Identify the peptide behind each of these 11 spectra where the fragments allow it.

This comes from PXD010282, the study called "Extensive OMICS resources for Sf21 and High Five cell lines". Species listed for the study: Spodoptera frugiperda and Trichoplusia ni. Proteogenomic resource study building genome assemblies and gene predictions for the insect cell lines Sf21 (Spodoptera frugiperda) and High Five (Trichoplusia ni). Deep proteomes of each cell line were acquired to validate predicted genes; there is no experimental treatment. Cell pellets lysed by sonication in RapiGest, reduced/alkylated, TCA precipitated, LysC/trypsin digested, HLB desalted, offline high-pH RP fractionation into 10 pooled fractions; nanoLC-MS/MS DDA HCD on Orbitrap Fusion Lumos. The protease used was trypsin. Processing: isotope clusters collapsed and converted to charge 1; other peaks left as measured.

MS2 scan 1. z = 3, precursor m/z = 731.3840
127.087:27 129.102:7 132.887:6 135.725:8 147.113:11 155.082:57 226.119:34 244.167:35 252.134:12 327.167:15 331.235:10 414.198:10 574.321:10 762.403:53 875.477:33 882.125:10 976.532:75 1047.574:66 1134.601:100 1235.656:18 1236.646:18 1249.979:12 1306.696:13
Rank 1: no peptide assigned

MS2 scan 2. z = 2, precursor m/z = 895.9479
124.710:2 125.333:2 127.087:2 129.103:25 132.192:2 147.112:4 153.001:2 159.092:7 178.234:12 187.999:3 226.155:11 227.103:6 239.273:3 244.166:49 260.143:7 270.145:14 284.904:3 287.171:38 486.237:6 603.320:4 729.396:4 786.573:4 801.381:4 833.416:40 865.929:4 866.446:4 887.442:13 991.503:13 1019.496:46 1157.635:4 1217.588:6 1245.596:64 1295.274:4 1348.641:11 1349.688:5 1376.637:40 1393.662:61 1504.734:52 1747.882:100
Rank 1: none found

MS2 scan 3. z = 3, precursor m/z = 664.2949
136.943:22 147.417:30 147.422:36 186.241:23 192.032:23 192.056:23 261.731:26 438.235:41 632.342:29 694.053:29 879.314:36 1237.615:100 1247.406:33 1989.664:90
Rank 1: MSDSTTMSKLNQC[Carbamidomethyl]C[Carbamidomethyl]LSK (confidence 0.60); alternatively none of these (confidence 0.40)
Fragment annotation:
136.943 22 none
147.417 30 none
147.422 36 none
186.241 23 none
192.032 23 none
192.056 23 none
261.731 26 none
438.235 41 none
632.342 29 none
694.053 29 none
879.314 36 none
1237.615 100 y10
1247.406 33 none
1989.664 90 none

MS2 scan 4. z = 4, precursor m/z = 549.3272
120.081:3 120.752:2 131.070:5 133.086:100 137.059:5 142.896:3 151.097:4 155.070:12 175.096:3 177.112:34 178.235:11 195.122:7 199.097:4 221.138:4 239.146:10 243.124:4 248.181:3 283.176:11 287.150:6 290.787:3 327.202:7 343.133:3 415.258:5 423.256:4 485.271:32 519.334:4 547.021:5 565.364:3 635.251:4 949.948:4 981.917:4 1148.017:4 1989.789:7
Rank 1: not identified

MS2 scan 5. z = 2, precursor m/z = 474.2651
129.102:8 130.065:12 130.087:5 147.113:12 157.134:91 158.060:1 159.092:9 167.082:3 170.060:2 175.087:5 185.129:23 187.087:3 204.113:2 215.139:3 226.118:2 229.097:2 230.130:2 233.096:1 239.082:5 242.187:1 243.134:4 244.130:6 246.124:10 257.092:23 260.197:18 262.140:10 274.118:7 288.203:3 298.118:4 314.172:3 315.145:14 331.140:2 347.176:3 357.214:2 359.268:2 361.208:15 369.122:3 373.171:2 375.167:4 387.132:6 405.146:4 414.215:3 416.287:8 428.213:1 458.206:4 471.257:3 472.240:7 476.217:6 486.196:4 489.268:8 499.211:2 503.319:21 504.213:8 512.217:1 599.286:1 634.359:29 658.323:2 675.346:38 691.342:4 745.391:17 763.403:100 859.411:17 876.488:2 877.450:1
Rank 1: AIEMSGVLK (confidence 0.99)
Calculated monoisotopic mass: 946.5158 Da; Error: -0.1 ppm; Protein match: Eukaryotic translation initiation factor 4H isoform X1 (LOC113502863, A0A7E5WJ90); Protein's organism: Trichoplusia ni
Fragment annotation:
129.102 8 y1-H2O
130.065 12 none
130.087 5 y1-NH3
147.113 12 y1
157.134 91 a2
158.060 1 none
159.092 9 none
167.082 3 none
170.060 2 none
175.087 5 none
185.129 23 b2
187.087 3 none
204.113 2 none
215.139 3 internal IE-CO
226.118 2 internal SGV-H2O
229.097 2 none
230.130 2 none
233.096 1 none
239.082 5 none
242.187 1 y2-H2O
243.134 4 internal IE
244.130 6 internal SGV
246.124 10 none
257.092 23 none
260.197 18 y2
262.140 10 none
274.118 7 none
288.203 3 none
298.118 4 none
314.172 3 b3
315.145 14 none
331.140 2 none
347.176 3 none
357.214 2 internal SGVL
359.268 2 y3
361.208 15 none
369.122 3 none
373.171 2 none
375.167 4 internal MSGV
387.132 6 none
405.146 4 internal EMSG
414.215 3 none
416.287 8 y4
428.213 1 none
458.206 4 none
471.257 3 none
472.240 7 none
476.217 6 none
486.196 4 none
489.268 8 none
499.211 2 none
503.319 21 y5
504.213 8 none
512.217 1 none
599.286 1 none
634.359 29 y6
658.323 2 none
675.346 38 none
691.342 4 none
745.391 17 y7-H2O
763.403 100 y7
859.411 17 none
876.488 2 y8
877.450 1 none

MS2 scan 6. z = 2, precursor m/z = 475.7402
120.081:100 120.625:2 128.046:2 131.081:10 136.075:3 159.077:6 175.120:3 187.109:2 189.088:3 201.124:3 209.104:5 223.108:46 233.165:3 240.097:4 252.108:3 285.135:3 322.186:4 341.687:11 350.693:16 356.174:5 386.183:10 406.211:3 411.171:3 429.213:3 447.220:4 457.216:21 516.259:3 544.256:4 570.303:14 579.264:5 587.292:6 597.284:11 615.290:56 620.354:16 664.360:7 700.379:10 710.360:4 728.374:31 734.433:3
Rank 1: GTTFHAIFG (confidence 0.20); alternatively GTTFHALFG (confidence 0.20); alternatively none of these (confidence 0.60)
Mass alone cannot separate the I and L versions.
Fragment annotation, taking the likeliest candidate:
120.081 100 immonium F
120.625 2 none
128.046 2 none
131.081 10 a2
136.075 3 none
159.077 6 b2
175.120 3 none
187.109 2 none
189.088 3 none
201.124 3 none
209.104 5 internal HA
223.108 46 y2
233.165 3 none
240.097 4 none
252.108 3 none
285.135 3 internal FH
322.186 4 internal HAI
341.687 11 none
350.693 16 none
356.174 5 internal FHA
386.183 10 internal TFH
406.211 3 none
411.171 3 none
429.213 3 none
447.220 4 none
457.216 21 none
516.259 3 a5
544.256 4 b5
570.303 14 none
579.264 5 none
587.292 6 a6
597.284 11 b6-H2O
615.290 56 b6
620.354 16 none
664.360 7 none
700.379 10 a7
710.360 4 b7-H2O
728.374 31 b7
734.433 3 none

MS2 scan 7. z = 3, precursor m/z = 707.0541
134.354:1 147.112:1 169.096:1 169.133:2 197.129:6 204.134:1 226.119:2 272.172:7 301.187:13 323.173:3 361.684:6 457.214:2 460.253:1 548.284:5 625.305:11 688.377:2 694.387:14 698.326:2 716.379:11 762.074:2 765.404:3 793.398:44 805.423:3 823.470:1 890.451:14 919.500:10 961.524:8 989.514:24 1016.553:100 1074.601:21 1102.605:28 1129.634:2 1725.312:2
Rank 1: unknown

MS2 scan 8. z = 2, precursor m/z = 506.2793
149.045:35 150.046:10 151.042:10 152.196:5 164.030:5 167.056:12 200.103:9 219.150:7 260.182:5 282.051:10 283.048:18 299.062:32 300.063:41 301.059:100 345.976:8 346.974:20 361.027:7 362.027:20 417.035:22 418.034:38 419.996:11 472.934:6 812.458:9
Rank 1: unassigned

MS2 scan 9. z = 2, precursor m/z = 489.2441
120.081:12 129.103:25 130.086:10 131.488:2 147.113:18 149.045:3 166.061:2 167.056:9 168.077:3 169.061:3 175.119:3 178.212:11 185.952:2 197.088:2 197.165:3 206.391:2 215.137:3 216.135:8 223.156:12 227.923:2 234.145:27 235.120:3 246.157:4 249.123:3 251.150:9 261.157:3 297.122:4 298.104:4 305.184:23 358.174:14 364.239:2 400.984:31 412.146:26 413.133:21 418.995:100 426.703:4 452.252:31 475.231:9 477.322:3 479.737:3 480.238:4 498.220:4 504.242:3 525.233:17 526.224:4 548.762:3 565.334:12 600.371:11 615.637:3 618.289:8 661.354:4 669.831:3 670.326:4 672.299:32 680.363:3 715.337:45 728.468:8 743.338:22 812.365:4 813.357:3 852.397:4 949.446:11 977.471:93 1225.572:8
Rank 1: no confident match

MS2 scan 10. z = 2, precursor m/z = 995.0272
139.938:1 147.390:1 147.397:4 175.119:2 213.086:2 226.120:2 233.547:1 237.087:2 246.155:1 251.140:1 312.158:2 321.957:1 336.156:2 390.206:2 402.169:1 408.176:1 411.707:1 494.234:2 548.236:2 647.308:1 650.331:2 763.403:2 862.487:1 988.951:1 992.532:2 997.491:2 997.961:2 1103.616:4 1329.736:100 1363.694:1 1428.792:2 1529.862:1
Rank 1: unidentified

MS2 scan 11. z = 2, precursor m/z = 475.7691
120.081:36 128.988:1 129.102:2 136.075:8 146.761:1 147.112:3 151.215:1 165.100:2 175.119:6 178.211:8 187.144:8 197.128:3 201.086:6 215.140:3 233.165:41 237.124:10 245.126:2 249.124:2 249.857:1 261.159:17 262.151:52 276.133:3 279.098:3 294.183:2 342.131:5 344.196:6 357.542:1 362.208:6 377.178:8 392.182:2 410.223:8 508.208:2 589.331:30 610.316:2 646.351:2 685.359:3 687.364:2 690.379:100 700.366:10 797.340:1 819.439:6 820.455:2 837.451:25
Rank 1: LFTLVDSR (confidence 0.90)
Calculated monoisotopic mass: 949.5233 Da; Error: +0.4 ppm; Protein match: Caspase Dronc (LOC113504482, A0A2H4WW93); Protein's organism: Trichoplusia ni
Fragment annotation:
120.081 36 immonium F
128.988 1 none
129.102 2 none
136.075 8 none
146.761 1 none
147.112 3 none
151.215 1 none
165.100 2 none
175.119 6 y1
178.211 8 none
187.144 8 internal TL-CO
197.128 3 internal TL-H2O
201.086 6 none
215.140 3 internal TL
233.165 41 a2
237.124 10 none
245.126 2 y2-NH3
249.124 2 internal FT
249.857 1 none
261.159 17 b2
262.151 52 y2
276.133 3 none
279.098 3 none
294.183 2 none
342.131 5 none
344.196 6 b3-H2O
357.542 1 none
362.208 6 b3
377.178 8 y3
392.182 2 none
410.223 8 y7-H2O^2
508.208 2 none
589.331 30 y5
610.316 2 none
646.351 2 none
685.359 3 none
687.364 2 none
690.379 100 y6
700.366 10 none
797.340 1 none
819.439 6 y7-H2O
820.455 2 none
837.451 25 y7